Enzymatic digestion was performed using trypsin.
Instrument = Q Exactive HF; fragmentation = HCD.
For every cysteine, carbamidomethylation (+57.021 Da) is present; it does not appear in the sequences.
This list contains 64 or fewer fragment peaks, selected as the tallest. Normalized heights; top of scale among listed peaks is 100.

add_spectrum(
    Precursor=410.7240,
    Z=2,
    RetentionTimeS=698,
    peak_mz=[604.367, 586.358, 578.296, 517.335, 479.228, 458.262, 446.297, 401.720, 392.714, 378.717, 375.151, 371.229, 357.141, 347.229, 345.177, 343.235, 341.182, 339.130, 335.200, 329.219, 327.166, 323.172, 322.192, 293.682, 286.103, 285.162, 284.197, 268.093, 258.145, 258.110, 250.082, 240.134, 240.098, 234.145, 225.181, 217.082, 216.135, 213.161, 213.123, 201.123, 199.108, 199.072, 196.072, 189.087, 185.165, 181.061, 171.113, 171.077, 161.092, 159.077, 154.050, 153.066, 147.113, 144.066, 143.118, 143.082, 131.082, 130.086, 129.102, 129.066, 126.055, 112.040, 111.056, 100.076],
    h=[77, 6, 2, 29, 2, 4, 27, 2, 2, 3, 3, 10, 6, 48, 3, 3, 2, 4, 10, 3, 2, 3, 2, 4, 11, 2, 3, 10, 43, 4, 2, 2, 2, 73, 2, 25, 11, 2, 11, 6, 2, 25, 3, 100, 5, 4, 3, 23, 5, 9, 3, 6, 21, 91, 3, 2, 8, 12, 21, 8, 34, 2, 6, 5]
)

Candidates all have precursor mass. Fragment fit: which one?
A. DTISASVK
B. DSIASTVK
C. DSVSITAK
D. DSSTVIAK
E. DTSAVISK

E, peptide DTSAVISK.

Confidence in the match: 99%
Matched peaks: [(129.102, "y1-H2O+"), (130.086, "y1-NH3+"), (131.082, "internal SA-CO"), (143.118, "internal AV-CO"), (147.113, "y1+"), (159.077, "internal SA"), (171.113, "internal AV"), (185.165, "internal VI-CO"), (189.087, "a2+"), (199.072, "b2-H2O+"), (201.123, "internal IS"), (213.161, "internal VI"), (216.135, "y2-H2O+"), (217.082, "b2+"), (234.145, "y2+"), (240.134, "internal SAV-H2O"), (258.145, "internal SAV"), (284.197, "internal AVI"), (286.103, "b3-H2O+"), (293.682, "y6-H2O++"), (329.219, "y3-H2O+"), (347.229, "y3+"), (357.141, "b4-H2O+"), (371.229, "internal SAVI"), (375.151, "b4+"), (401.720, "prec-H2O++"), (446.297, "y4+"), (517.335, "y5+"), (586.358, "y6-H2O+"), (604.367, "y6+")]